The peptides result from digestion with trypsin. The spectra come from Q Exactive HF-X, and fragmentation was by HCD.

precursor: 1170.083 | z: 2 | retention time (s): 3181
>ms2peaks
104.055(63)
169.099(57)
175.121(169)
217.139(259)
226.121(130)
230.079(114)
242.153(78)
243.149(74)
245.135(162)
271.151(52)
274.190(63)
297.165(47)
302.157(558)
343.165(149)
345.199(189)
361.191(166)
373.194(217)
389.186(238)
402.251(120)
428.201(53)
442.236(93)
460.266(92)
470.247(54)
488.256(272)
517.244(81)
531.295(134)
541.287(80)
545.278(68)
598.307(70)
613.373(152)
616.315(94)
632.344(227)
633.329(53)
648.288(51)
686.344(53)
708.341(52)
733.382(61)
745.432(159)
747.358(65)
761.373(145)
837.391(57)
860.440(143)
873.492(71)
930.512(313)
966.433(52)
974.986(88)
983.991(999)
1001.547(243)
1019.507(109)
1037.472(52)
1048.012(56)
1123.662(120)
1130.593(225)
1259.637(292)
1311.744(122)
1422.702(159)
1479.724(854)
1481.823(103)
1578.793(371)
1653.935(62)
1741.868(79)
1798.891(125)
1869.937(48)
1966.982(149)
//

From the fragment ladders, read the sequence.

The precursor at m/z 1170.083, charge 2+, has a neutral mass of 2338.151 Da.

y fragments, read from the C-terminus, starting with one water and one proton (19.018):
y1 175.121: +156.103 = R
y2 274.190: +99.069 = V
y3 402.251: +128.061 = Q
y4 531.295: +129.044 = E
y5 632.344: +101.049 = T
y6 745.432: +113.088 = L/I
y7 873.492: +128.060 = Q
y8 930.512: +57.020 = G
y9 1001.547: +71.035 = A
y10 1130.593: +129.046 = E
y11 1259.637: +129.044 = E
y12 1422.702: +163.065 = Y
y13 1479.724: +57.022 = G
y14 1578.793: +99.069 = V
y15 1741.868: +163.075 = Y
y16 1798.891: +57.023 = G
y18 1966.982: +168.091 = tentatively A + P, order unknown
Subtracting the last y ion from MH+: 372.18 = maybe W + W

Series: b; read from: N-terminus; start: a proton (1.007):
b2 245.135: +244.128 = tentatively F + P, or L/I + M, order unknown
b3 302.157: +57.022 = G
b4 373.194: +71.037 = A
b5 470.247: +97.053 = P
b6 541.287: +71.040 = A
b7 598.307: +57.020 = G
b8 761.373: +163.066 = Y
b9 860.440: +99.067 = V

Putting the steps together: [gap 244.128]GAPAGYVGYEEAGQLTEQVR. This is not a full sequence. L is written for L/I.

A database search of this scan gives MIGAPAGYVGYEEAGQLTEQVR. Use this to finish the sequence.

Gap 244.128 -> MI (244.125)
The peptide's calculated mass is 2338.126 Da.

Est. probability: 0.99
Fragment assignments:
983.991 → y18²⁺
1479.724 → y13
302.157 → b3
1578.793 → y14
930.512 → y8
1259.637 → y11
488.256 → int. PAGYV
217.139 → a2
1001.547 → y9
389.186 → int. PAGY
632.344 → y5
1130.593 → y10
373.194 → b4
345.199 → a4
175.121 → y1
245.135 → b2
1422.702 → y12
745.432 → y6
1966.982 → y18
761.373 → b8
860.440 → b9
531.295 → y4
226.121 → int. GAP
1798.891 → y16
402.251 → y3
1019.507 → y19²⁺
974.986 → y18-H2O²⁺
541.287 → b6
1741.868 → y15
242.153 → int. QL
873.492 → y7
598.307 → b7
545.278 → int. PAGYVG
274.190 → y2
104.055 → Imm-M
733.382 → a8
169.099 → int. AP
1048.012 → y20²⁺
470.247 → b5
Likely interfering peptide: ELTDQVTAGISTPATGLAPQGLAK/2 at m/z 1170.14, with y6 613.373, b6 686.344, y12 1123.662, y14 1311.744, y18 1653.935